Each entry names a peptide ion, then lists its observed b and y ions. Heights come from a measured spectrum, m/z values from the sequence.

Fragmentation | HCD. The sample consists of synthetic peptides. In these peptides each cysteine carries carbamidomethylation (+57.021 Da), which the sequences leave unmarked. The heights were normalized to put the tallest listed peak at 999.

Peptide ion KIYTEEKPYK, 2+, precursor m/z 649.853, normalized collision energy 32
147.113,121 y1; 242.186,151 b2; 310.176,76 y2; 405.250,91 b3; 407.229,439 y3
495.269,15 b8^2; 506.297,15 b4; 529.264,91 y8^2; 535.324,151 y4; 576.800,30 b9^2
585.806,121 y9^2; 635.340,45 b5; 664.366,106 y5; 764.383,91 b6; 793.409,91 y6
892.477,121 b7; 894.457,333 y7; 989.530,15 b8; 1057.520,999 y8; 1152.594,61 b9
1170.604,303 y9

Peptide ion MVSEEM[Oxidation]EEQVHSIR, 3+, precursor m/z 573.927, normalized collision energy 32
175.119,240 y1; 231.116,470 b2; 256.651,50 y4^2; 288.203,120 y2; 318.148,60 b3
370.214,20 y6^2; 375.235,609 y3; 434.735,40 y7^2; 499.257,70 y8^2; 512.294,729 y4
572.774,220 y9^2; 611.362,300 y5; 637.296,310 y10^2; 701.817,120 y11^2; 739.421,300 y6
745.333,999 y12^2; 794.867,160 y13^2; 868.464,260 y7; 997.506,260 y8; 1144.542,80 y9
1273.584,50 y10

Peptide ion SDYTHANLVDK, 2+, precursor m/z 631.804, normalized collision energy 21
147.113,190 y1; 203.066,60 b2; 262.140,370 y2; 361.208,110 y3; 366.130,150 b3
398.719,120 y7^2; 449.243,210 y8^2; 467.177,170 b4; 474.292,50 y4; 501.238,20 b9^2
530.775,999 y9^2; 558.751,10 b10^2; 588.335,130 y5; 604.236,190 b5; 659.372,400 y6
675.273,140 b6; 789.316,60 b7; 796.431,430 y7; 897.479,180 y8; 902.400,140 b8
1001.469,270 b9; 1060.542,50 y9; 1116.496,180 b10

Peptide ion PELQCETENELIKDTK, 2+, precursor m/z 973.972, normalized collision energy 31
147.113,71 y1; 227.103,999 b2; 248.160,547 y2; 340.187,500 b3; 363.187,428 y3
468.245,380 b4; 491.282,738 y4; 604.366,262 y5; 628.276,95 b5; 717.451,143 y6
740.353,71 y12^2; 757.319,143 b6; 804.383,95 y13^2; 846.493,71 y7; 850.396,190 b14^2
858.366,71 b7; 860.925,285 y14^2; 900.920,48 b15^2; 925.446,95 y15^2; 960.536,166 y8
987.409,119 b8; 1089.579,119 y9; 1101.452,71 b9; 1190.626,238 y10; 1230.494,143 b10
1319.669,190 y11; 1343.578,119 b11; 1456.662,48 b12; 1479.700,309 y12; 1607.758,71 y13

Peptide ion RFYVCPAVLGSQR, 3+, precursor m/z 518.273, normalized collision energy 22
175.119,10 y1; 280.661,130 y5^2; 283.658,20 b4^2; 303.178,10 y2; 330.195,40 y6^2
363.673,240 b5^2; 390.210,80 y3; 412.200,330 b6^2; 414.240,320 y8^2; 447.231,999 y4
447.718,589 b7^2; 467.240,30 b3; 494.256,50 y9^2; 497.252,490 b8^2; 553.794,120 b9^2
560.315,929 y5; 566.309,220 b4; 582.305,20 b10^2; 659.383,440 y6; 726.339,430 b5
730.421,40 y7; 827.473,200 y8; 894.429,390 b7; 993.497,260 b8

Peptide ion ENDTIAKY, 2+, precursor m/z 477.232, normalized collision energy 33
182.081,659 y1; 244.093,70 b2; 247.652,10 y4^2; 310.176,999 y2; 359.120,40 b3
381.213,969 y3; 460.167,50 b4; 494.297,420 y4; 595.345,200 y5; 710.372,220 y6
824.415,70 y7

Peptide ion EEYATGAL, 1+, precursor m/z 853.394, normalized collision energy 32
132.102,100 y1; 203.139,160 y2; 259.092,999 b2; 260.160,140 y3; 361.208,170 y4
422.156,470 b3; 493.193,200 b4; 722.299,150 b7

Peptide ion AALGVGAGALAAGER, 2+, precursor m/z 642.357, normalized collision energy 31
143.081,70 b2; 175.119,70 y1; 256.166,80 b3; 313.187,360 b4; 361.183,70 y3
412.255,90 b5; 432.220,90 y4; 436.733,10 y10^2; 469.277,40 b6; 486.267,10 y11^2
503.257,150 y5; 540.314,20 b7; 571.320,30 y13^2; 597.336,10 b8; 616.341,140 y6
668.373,20 b9; 687.378,80 y7; 744.400,410 y8; 815.437,180 y9; 872.458,999 y10
971.527,110 y11; 1028.548,230 y12; 1141.632,20 y13

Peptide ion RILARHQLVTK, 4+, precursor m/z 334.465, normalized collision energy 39
147.113,609 y1; 174.118,10 y3^2; 248.160,799 y2; 249.829,110 b6^3; 270.192,490 b2
292.516,60 b7^3; 305.711,999 b5^2; 347.229,140 y3; 374.240,759 b6^2; 383.277,210 b3
438.270,420 b7^2; 454.314,370 b4; 460.313,20 y4; 494.812,50 b8^2; 610.415,430 b5

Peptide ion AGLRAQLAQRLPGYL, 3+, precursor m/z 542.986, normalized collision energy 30
132.102,360 y1; 295.165,100 y2; 299.177,40 b6^2; 355.719,30 b7^2; 391.238,10 b8^2
398.251,20 b4; 449.239,90 y4; 469.288,20 b5; 533.317,230 b10^2; 589.859,190 b11^2
597.347,110 b6; 666.897,999 b13^2; 693.404,20 y12^2; 710.431,80 b7; 718.425,40 y6
748.428,929 b14^2; 749.946,20 y13^2; 778.457,40 y14^2; 781.468,20 b8; 846.483,120 y7
917.520,50 y8

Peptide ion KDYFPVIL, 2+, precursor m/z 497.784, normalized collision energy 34
132.102,569 y1; 244.129,140 b2; 245.186,509 y2; 326.160,110 b5^2; 407.193,80 b3
441.307,30 y4; 554.261,749 b4; 651.314,160 b5; 750.382,999 b6; 863.466,170 b7

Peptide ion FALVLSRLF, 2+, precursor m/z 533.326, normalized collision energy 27
166.086,579 y1; 219.113,490 b2; 279.170,200 y2; 332.197,400 b3; 394.245,80 b7^2
424.274,70 y7^2; 431.265,150 b4; 522.303,380 y4; 544.349,40 b5; 635.388,999 y5
734.456,629 y6; 787.482,390 b7; 847.540,450 y7; 900.567,250 b8; 918.577,100 y8

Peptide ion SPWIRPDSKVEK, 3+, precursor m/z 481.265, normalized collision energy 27
147.113,40 y1; 185.092,110 b2; 276.155,30 y2; 295.679,60 y5^2; 320.682,20 b5^2
371.171,30 b3; 375.224,20 y3; 479.769,60 y8^2; 536.311,320 y9^2; 590.351,30 y5
629.351,999 y10^2; 648.341,20 b11^2; 677.878,140 y11^2; 802.430,20 y7; 852.436,20 b7

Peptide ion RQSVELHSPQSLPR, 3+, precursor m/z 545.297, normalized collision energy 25
175.119,20 y1; 272.172,40 y2; 349.203,320 y6^2; 385.256,20 y3; 392.719,110 y7^2
425.730,629 b7^2; 461.249,150 y8^2; 469.246,999 b8^2; 471.267,10 b4; 472.288,60 y4
517.791,280 y9^2; 581.802,50 b10^2; 582.312,20 y10^2; 600.310,320 b5; 625.318,20 b11^2
681.860,20 b12^2; 697.399,789 y6; 713.394,350 b6; 730.386,10 b13^2; 739.392,20 y13^2
784.431,400 y7; 850.453,70 b7; 921.490,30 y8; 937.485,110 b8